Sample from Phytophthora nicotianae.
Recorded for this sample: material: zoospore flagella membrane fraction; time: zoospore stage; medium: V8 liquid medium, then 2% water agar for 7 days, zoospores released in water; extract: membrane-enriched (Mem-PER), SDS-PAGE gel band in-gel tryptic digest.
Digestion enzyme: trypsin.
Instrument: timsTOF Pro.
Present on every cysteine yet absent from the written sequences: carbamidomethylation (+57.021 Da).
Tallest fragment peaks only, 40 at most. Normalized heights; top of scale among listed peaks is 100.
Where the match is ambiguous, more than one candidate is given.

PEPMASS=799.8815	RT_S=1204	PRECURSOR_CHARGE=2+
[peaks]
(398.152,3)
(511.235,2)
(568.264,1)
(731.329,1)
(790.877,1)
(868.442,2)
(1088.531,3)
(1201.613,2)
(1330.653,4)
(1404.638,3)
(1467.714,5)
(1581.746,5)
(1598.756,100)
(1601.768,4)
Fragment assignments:
| m/z | ion |
|---|---|
| 868.442 | y7 |
| 1088.531 | y9 |
| 1201.613 | y10 |
| 1330.653 | y11 |
| 1467.714 | y12 |
| 398.152 | b3 |
| 511.235 | b4 |
| 568.264 | b5 |
| 731.329 | b6 |
| 790.877 | parent-H2O(2+) |
| 1598.756 | parent |
Call: MHELGYNLYTTEK, probability 99%
Modified residues: none | Calculated monoisotopic mass: 1597.7446 Da | Share of listed intensity explained: 92% | Bonds covered: 6 of 12 | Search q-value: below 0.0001 | Observed mass: 1597.748 Da